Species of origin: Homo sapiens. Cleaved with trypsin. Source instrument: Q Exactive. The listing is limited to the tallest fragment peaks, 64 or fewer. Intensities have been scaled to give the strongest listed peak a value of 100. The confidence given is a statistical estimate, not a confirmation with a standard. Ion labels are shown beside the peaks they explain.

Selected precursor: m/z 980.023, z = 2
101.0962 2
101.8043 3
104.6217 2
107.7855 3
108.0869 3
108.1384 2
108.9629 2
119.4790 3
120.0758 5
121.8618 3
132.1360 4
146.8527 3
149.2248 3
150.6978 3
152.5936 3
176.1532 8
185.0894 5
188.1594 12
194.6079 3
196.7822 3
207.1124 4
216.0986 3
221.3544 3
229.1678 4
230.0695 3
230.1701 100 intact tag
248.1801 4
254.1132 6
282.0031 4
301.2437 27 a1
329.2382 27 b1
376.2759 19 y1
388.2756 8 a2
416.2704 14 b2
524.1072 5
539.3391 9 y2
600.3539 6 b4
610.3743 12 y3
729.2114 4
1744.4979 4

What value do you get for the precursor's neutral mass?
1958.031 Da, which is the difference m/z − 1.00728 multiplied by 2.

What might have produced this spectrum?
[+229.1629]-VSPSFSQNC[+57.0215]LAYK[+229.1629], probability 0.99